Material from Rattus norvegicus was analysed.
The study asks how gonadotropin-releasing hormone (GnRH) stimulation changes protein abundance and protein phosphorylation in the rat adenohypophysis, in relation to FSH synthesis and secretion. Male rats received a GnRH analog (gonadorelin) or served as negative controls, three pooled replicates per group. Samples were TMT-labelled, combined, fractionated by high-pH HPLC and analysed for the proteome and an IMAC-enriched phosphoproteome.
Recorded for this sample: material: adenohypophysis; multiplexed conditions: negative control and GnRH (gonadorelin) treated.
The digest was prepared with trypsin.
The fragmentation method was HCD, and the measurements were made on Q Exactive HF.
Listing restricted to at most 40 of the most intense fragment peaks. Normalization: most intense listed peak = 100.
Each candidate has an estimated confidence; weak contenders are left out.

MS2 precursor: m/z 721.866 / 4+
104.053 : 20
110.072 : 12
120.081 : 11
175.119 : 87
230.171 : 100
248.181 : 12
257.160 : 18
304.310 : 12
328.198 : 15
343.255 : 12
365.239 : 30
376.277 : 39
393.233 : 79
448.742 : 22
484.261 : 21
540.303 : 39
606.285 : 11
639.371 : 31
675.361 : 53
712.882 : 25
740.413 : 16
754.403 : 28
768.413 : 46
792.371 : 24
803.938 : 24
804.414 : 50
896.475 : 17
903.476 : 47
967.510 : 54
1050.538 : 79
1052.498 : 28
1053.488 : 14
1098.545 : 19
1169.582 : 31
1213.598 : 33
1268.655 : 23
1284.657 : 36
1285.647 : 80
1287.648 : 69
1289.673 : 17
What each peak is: 175.119 [y1], 606.285 [y5], 792.371 [y6], 754.403 [b9(2+)], 803.938 [b10(2+)], 110.072 [immonium H], 120.081 [immonium F], 230.171 [cleaved tag]
Proposed peptide: (+229.16)-THTGDK(+229.16)DFFVPEPYWESQSR
Certainty: 0.90
Could also be: -
Mods: a TMT 6/10/11-plex tag on the N-terminus and a TMT 6/10/11-plex tag on K6 | Calculated mass: 2883.4234 Da | Share of listed intensity explained: 22% | Observed mass: 2883.435 Da